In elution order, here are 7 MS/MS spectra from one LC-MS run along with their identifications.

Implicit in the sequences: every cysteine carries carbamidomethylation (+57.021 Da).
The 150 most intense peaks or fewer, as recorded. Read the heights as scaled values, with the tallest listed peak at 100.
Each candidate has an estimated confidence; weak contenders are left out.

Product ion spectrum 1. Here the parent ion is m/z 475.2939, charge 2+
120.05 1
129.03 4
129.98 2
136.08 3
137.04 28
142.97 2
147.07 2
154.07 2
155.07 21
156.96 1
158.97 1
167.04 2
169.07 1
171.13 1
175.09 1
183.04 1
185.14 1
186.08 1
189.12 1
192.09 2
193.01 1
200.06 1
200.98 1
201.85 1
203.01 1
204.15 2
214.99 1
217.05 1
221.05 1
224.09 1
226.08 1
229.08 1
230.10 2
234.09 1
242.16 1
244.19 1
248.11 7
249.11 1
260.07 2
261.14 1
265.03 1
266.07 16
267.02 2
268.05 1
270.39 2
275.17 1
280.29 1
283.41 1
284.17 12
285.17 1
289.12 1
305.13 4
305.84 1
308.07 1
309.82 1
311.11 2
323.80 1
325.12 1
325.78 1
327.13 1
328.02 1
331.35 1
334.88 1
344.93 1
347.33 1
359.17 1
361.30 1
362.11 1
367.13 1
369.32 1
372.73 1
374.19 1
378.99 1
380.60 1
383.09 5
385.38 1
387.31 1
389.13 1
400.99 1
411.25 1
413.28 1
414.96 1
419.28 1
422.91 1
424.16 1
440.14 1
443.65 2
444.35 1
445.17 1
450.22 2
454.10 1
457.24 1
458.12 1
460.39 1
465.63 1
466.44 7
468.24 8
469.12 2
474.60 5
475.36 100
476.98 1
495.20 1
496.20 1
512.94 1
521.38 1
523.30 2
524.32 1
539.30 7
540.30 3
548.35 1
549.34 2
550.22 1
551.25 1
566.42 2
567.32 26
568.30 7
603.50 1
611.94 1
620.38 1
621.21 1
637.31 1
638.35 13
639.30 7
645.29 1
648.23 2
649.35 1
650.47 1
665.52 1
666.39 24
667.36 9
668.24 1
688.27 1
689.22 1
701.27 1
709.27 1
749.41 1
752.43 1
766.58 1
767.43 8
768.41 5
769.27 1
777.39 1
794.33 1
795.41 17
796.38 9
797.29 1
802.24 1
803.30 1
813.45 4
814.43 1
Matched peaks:
155.07	y1
284.17	y2
383.09	y3
468.24	b4
567.32	b5
666.39	b6
795.41	b7
137.04	y1-H2O
450.22	b4-H2O
549.34	b5-H2O
777.39	b7-H2O
539.30	a5
767.43	a7
466.44	prec-H2O++
469.12	b4 isotope
550.22	b5-H2O isotope
568.30	b5 isotope
667.36	b6 isotope
796.38	b7 isotope
Proposed peptides:
1) R[Label:13C(6)15N(4)]LSTVVEK[Label:13C(6)15N(2)] - confident
Mass error: +1.0 ppm | Explained intensity: 40% | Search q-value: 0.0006 | Source protein: Nucleolar complex protein 2 (NOC2, P39744) | Residues: 610-617 | Order taken from the database: R1-T4

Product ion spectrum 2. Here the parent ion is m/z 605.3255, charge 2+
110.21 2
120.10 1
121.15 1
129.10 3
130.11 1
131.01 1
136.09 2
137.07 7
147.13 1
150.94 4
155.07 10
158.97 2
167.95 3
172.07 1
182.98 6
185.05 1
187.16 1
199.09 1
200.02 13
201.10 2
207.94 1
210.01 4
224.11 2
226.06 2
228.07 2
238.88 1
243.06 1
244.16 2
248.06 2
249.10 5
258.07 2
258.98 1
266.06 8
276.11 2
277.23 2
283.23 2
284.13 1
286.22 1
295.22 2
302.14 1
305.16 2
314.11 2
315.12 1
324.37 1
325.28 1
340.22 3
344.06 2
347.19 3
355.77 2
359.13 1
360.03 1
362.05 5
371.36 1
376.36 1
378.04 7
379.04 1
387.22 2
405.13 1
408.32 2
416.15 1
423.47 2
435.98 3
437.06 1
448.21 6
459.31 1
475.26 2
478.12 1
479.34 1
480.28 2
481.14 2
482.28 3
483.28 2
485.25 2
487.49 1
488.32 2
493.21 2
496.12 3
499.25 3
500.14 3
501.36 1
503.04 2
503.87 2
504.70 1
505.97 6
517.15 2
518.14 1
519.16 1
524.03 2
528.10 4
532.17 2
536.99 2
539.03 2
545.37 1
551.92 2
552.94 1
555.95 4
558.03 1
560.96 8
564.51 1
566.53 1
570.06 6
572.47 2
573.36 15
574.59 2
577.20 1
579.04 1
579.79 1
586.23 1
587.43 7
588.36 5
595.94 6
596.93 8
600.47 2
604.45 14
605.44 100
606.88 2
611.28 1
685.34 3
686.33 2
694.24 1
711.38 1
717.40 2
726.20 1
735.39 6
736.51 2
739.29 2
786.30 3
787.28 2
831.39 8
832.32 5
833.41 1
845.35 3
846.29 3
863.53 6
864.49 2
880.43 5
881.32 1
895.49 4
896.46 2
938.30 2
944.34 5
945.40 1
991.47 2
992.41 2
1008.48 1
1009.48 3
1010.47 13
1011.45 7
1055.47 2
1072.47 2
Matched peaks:
155.07	y1
493.21	y4
735.39	y6
863.53	y7
1010.47	y8
505.97	y8++
570.06	y9++
200.02	b2
347.19	b3
1055.47	b9
137.07	y1-H2O
182.98	b2-NH3
586.23	b5-H2O
172.07	a2
595.94	prec-H2O++
120.10	Imm-F
736.51	y6 isotope
864.49	y7 isotope
1011.45	y8 isotope
Proposed peptides:
1) AQFQELDSK[Label:13C(6)15N(2)]K[Label:13C(6)15N(2)] - confident
Mass error: -0.6 ppm | Explained intensity: 19% | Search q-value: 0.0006 | Source protein: 26S proteasome regulatory subunit RPN9 (RPN9, Q04062) | Residues: 104-113 | Order taken from the database: E5-L6, D7-K9

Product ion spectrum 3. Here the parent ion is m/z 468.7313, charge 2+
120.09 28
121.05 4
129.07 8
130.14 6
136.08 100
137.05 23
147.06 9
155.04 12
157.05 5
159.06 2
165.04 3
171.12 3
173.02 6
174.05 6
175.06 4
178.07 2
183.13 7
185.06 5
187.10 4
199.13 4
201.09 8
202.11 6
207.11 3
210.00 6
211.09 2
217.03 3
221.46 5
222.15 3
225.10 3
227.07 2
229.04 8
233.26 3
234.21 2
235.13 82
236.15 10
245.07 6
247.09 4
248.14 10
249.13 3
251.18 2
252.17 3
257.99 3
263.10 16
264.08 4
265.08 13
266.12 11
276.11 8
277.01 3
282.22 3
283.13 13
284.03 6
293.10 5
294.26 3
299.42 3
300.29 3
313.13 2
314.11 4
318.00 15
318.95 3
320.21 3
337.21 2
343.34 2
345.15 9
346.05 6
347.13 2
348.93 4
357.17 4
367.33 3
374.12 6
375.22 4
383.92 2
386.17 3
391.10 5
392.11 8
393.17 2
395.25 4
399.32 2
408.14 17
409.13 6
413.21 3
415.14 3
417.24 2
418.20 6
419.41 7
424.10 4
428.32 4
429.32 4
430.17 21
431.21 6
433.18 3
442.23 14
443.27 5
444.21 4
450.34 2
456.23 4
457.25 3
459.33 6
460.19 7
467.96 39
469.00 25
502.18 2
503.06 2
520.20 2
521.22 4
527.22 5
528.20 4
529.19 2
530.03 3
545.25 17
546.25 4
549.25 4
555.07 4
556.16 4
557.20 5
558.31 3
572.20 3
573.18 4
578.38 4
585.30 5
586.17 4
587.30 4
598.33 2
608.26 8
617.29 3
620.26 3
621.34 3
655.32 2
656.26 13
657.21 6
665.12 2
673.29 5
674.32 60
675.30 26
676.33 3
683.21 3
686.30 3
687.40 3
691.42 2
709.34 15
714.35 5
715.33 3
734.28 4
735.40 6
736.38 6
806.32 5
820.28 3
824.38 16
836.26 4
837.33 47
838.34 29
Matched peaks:
155.04	y1
283.13	y2
430.17	y3
545.25	y4
674.32	y5
837.33	y6
263.10	b2
392.11	b3
265.08	y2-H2O
527.22	y4-H2O
656.26	y5-H2O
245.07	b2-H2O
374.12	b3-H2O
235.13	a2
120.09	Imm-F
136.08	Imm-Y
393.17	b3 isotope
431.21	y3 isotope
546.25	y4 isotope
675.30	y5 isotope
838.34	y6 isotope
Proposed peptides:
1) VYEDFQK[Label:13C(6)15N(2)] - confident
Mass error: +0.1 ppm | Explained intensity: 44% | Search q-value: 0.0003 | Order taken from the database: none

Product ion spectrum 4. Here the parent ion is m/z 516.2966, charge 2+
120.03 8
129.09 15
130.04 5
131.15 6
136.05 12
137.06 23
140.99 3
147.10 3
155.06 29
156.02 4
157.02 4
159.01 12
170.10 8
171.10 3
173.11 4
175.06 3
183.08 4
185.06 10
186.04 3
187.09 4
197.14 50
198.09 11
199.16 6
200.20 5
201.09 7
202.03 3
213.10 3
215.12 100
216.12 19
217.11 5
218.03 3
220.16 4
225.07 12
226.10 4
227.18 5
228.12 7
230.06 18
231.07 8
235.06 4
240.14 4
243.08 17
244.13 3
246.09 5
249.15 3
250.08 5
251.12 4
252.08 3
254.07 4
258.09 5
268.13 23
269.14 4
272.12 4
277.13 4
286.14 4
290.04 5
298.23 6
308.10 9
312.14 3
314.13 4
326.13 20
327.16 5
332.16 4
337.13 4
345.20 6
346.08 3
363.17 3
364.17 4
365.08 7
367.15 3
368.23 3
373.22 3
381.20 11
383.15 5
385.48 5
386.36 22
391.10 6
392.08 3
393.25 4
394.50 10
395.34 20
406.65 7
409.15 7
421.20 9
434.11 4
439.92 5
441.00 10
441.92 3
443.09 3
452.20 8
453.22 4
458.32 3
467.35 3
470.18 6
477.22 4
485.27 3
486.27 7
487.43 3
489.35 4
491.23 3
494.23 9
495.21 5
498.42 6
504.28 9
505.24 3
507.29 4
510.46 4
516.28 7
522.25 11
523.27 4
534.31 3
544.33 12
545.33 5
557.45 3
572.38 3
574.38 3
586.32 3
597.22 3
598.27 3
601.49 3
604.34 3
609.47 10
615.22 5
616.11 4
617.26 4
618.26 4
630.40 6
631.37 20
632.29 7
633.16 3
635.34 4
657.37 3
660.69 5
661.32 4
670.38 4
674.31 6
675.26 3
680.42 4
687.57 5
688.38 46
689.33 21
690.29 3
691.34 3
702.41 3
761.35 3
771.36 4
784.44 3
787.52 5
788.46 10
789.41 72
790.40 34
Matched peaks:
155.06	y1
268.13	y2
381.20	y3
544.33	y4
631.37	y5
688.38	y6
789.41	y7
395.34	y7++
243.08	b2
137.06	y1-H2O
670.38	y6-H2O
225.07	b2-H2O
326.13	b3-H2O
383.15	b4-H2O
470.18	b5-H2O
215.12	a2
136.05	Imm-Y
545.33	y4 isotope
632.29	y5 isotope
689.33	y6 isotope
790.40	y7 isotope
Proposed peptides:
1) EITGSYIIK[Label:13C(6)15N(2)] - confident
Mass error: -0.4 ppm | Explained intensity: 41% | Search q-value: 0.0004 | Source protein: Lysine--tRNA ligase, cytoplasmic (KRS1, P15180) | Residues: 367-375 | Order taken from the database: E1-I2

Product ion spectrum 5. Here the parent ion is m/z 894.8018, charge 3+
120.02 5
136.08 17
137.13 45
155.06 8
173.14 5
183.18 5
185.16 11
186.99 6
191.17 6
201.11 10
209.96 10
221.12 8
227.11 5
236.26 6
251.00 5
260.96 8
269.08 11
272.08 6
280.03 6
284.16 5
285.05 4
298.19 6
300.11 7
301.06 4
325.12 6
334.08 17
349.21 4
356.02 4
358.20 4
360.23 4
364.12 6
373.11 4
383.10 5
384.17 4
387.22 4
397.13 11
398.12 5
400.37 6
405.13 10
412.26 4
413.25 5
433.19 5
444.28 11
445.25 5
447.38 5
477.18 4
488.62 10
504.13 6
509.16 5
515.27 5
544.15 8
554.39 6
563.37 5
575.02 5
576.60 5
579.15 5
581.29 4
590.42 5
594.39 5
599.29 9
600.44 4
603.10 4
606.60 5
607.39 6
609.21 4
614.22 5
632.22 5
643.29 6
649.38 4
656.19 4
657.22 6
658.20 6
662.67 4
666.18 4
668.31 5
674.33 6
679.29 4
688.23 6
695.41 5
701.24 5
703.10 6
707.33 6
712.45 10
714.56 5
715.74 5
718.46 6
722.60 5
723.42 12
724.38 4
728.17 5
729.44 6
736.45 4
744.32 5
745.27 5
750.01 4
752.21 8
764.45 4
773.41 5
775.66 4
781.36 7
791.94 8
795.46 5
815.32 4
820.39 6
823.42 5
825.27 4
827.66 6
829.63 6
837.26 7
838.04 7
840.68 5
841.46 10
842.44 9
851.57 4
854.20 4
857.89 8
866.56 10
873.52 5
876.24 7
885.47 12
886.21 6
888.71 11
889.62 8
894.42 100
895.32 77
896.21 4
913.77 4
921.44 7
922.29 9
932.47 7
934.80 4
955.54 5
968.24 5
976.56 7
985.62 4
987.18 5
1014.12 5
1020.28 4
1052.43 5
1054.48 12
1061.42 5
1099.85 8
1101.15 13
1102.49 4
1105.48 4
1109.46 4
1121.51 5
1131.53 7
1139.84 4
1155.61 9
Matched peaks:
155.06	y1
269.08	y2
544.15	y4
657.22	y5
820.39	y6
1121.51	y9
723.42	y12++
236.26	b2
599.29	b5
712.45	b6
841.46	b7
781.36	b13++
137.13	y1-H2O
120.02	Imm-F
136.08	Imm-Y
600.44	b5 isotope
Proposed peptides:
1) K[Label:13C(6)15N(2)]VTFDIEPYK[Label:13C(6)15N(2)]PINTSLYLCDNK[Label:13C(6)15N(2)] - confident
Mass error: -0.0 ppm | Explained intensity: 15% | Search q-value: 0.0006 | Source protein: Eukaryotic peptide chain release factor subunit 1 (SUP45, P12385) | Residues: 106-127 | Order taken from the database: K1-V2, T3-D5, P8-K10, P11-N13, T14-L16, C19-D20

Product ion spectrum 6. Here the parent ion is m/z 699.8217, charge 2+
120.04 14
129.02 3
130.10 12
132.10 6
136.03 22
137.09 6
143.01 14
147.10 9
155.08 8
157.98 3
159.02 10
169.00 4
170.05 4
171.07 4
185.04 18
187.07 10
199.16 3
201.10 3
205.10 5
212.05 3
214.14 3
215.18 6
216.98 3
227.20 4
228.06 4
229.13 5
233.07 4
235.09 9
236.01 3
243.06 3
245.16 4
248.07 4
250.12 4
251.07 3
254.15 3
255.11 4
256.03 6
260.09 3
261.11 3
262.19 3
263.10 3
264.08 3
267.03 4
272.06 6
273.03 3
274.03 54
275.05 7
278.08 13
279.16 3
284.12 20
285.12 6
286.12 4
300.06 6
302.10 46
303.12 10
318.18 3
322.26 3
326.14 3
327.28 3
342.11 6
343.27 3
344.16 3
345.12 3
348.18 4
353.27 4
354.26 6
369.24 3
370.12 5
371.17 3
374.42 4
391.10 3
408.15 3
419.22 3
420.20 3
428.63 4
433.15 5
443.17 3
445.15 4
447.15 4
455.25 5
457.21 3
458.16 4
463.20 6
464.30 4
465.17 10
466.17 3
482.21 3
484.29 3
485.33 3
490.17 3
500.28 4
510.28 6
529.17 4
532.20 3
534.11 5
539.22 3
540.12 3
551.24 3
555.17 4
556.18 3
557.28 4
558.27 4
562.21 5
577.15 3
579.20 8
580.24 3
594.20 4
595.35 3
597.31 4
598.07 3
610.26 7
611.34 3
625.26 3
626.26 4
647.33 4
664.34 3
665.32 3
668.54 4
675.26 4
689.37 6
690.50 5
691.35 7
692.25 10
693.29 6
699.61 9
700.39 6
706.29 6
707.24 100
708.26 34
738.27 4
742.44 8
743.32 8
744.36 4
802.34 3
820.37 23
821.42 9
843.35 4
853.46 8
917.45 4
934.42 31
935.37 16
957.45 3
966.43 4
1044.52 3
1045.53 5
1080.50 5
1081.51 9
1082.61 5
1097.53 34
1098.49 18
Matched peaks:
185.04	y1
300.06	y2
463.20	y3
610.26	y4
707.24	y5
820.37	y6
934.42	y7
1097.53	y8
302.10	b2
465.17	b3
579.20	b4
692.25	b5
445.15	y3-H2O
802.34	y6-H2O
1080.50	y8-NH3
284.12	b2-H2O
447.15	b3-H2O
562.21	b4-NH3
675.26	b5-NH3
1081.51	b8-H2O
274.03	a2
120.04	Imm-F
136.03	Imm-Y
159.02	Imm-W
466.17	b3 isotope
580.24	b4 isotope
611.34	y4 isotope
708.26	y5 isotope
821.42	y6 isotope
935.37	y7 isotope
1082.61	b8-H2O isotope
1098.49	y8 isotope
Proposed peptides:
1) DWYNLPFYDR[Label:13C(6)15N(4)] - confident
Mass error: +0.6 ppm | Explained intensity: 51% | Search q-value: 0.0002 | Source protein: Delta-1-pyrroline-5-carboxylate dehydrogenase, mitochondrial (PUT2, P07275) | Residues: 115-124 | Order taken from the database: D1-W2

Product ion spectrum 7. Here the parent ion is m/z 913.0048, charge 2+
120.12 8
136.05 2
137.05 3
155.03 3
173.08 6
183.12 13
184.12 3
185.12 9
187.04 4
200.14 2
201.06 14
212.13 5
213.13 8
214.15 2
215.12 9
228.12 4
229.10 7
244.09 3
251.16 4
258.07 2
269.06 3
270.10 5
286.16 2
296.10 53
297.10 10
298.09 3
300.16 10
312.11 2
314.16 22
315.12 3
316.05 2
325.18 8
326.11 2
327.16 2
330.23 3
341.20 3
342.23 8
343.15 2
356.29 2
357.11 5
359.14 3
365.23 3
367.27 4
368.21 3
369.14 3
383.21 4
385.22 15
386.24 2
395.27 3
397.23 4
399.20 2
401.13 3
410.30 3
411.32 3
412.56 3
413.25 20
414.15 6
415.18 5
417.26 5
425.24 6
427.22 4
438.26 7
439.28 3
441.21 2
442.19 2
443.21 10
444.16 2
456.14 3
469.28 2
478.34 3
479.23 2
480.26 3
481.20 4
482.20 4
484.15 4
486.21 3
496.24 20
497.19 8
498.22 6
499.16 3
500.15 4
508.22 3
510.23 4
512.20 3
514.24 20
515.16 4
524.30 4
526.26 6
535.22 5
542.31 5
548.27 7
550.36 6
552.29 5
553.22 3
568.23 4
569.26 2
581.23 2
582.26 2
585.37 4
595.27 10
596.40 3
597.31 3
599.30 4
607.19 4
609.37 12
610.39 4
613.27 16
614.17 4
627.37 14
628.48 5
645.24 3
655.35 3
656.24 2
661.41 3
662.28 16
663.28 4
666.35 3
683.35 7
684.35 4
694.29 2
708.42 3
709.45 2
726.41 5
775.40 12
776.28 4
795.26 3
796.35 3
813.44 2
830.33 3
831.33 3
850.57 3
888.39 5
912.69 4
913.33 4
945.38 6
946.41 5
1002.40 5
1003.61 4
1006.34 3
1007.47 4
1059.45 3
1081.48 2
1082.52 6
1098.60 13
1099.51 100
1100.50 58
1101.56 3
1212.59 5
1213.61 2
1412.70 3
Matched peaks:
155.03	y1
270.10	y2
417.26	y3
548.27	y4
662.28	y5
775.40	y6
888.39	y7
1002.40	y8
1099.51	y9
1212.59	y10
1412.70	y12
201.06	b2
314.16	b3
413.25	b4
542.31	b5
613.27	b6
726.41	b7
137.05	y1-H2O
399.20	y3-H2O
645.24	y5-NH3
1081.48	y9-H2O
1082.52	y9-NH3
183.12	b2-H2O
296.10	b3-H2O
395.27	b4-H2O
524.30	b5-H2O
595.27	b6-H2O
708.42	b7-H2O
173.08	a2
286.16	a3
385.22	a4
514.24	a5
585.37	a6
120.12	Imm-F
414.15	b4 isotope
596.40	b6-H2O isotope
614.17	b6 isotope
663.28	y5 isotope
776.28	y6 isotope
1100.50	y9 isotope
1213.61	y10 isotope
Proposed peptides:
1) VTLVEALPNILNMFDK[Label:13C(6)15N(2)] - confident
Mass error: +0.2 ppm | Explained intensity: 51% | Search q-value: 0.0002 | Source protein: External NADH-ubiquinone oxidoreductase 1, mitochondrial (NDE1, P40215) | Residues: 314-329 | Order taken from the database: V1-T2

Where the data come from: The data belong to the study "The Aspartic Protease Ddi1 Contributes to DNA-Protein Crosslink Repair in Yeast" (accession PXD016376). The sample was obtained from Saccharomyces cerevisiae. Sample details: material: chromatin fraction. Proteins were subjected to digestion with trypsin. The instrument was Orbitrap Fusion, and the fragmentation method was HCD. MS2 resolution: low (0.5 m/z tolerance).